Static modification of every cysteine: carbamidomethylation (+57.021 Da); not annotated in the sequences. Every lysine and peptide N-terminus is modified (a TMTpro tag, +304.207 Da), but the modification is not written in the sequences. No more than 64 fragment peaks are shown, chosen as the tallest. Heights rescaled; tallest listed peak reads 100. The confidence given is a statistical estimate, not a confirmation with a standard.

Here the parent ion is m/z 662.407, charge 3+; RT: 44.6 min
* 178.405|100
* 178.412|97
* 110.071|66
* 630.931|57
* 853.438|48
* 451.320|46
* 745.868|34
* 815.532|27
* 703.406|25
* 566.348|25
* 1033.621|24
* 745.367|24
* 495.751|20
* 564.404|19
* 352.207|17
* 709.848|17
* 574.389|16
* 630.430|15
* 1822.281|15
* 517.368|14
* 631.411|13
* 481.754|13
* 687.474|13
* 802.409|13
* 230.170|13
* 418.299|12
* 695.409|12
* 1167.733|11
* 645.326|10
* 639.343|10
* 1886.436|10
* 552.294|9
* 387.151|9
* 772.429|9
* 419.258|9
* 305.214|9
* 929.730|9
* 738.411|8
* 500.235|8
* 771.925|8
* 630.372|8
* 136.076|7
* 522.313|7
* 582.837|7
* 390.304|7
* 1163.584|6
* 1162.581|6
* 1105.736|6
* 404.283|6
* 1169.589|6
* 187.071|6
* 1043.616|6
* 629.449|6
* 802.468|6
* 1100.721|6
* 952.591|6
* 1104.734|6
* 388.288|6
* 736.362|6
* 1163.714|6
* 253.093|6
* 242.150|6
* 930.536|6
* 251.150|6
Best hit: VGILQHPDGTVLK
Probability: 0.98
Molecular formula: C78[13C]14H155N19[15N]4O24
Calculated mass: 1984.1966 Da
Protein: Inositol polyphosphate multikinase (IPMK, Q8NFU5)
Neutral mass: 1984.199 Da
Order not fixed by the main ion series: G2-I3, P7-D8, G9-V11
Fragment ions: 451.320: y(1) | 564.404: y(2) | 1033.621: y(7) | 404.283: b(1) | 574.389: b(3) | 687.474: b(4) | 815.532: b(5) | 952.591: b(6) | 582.837: b(8)++ | 110.071: H immonium | 305.214: whole tag

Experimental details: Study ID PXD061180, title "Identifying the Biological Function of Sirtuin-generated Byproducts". Species sampled: Homo sapiens. The protein sample was treated with trypsin for digestion. Spectra were acquired by HCD fragmentation; the instrument was Orbitrap Fusion Lumos.